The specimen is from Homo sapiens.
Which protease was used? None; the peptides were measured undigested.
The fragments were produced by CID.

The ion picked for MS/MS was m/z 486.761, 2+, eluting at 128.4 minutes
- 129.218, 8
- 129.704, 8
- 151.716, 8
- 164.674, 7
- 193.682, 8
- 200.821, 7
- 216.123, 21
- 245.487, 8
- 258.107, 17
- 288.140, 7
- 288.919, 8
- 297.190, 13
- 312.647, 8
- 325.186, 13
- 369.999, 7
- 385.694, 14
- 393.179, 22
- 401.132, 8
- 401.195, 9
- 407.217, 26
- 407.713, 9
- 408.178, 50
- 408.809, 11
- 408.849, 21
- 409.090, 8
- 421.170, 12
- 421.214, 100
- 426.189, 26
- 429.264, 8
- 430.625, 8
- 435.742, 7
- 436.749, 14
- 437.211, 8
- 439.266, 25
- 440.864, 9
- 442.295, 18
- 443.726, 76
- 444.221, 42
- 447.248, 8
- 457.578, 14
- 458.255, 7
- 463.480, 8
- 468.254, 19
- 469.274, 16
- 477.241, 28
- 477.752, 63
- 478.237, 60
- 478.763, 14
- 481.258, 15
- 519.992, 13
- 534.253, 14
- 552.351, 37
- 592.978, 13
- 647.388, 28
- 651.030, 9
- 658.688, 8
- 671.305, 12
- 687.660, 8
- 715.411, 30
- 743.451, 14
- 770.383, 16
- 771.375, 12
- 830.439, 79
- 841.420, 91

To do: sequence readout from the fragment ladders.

Converting the precursor at m/z 486.761 (2+) to neutral mass gives 971.507 Da.

From a start of water plus a proton (19.018), the y ions read from the C-terminal end:
y(n) 439.266: +420.248 = a gap, left open
y(n) 552.351: +113.085 = L/I
y(n) 715.411: +163.060 = Y
y(n) 830.439: +115.028 = D
Delta (MH+ - last y): 142.08 = a mass that would fit A + A

b ladder (N-terminus first), start = proton (1.007):
b(n) 258.107: +257.100 = a gap consistent with A + W, or E + Q
b(n) 421.170: +163.063 = Y
b(n) 534.253: +113.083 = L/I
b(n) 671.305: +137.052 = H
b(n) 770.383: +99.078 = V
b(n) 841.420: +71.037 = A
Gap from the last b ion to MH+ - H2O: 113.08 = L/I

Partial sequence: {142.08}DYLHVAL. Read L as L or I.

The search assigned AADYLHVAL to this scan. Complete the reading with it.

Gap 142.08 -> AA (142.074)
Whole peptide: calculated 971.508 Da, measured 971.507.

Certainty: high
Ion assignments:
- b8²⁺, 421.214
- b8, 841.420
- y7, 830.439
- parent-H2O²⁺, 477.752
- y5, 552.351
- y6, 715.411
- y4, 439.266
- b3, 258.107
- b7, 770.383
- b5, 534.253
- b7²⁺, 385.694
- b4, 421.170
- b6, 671.305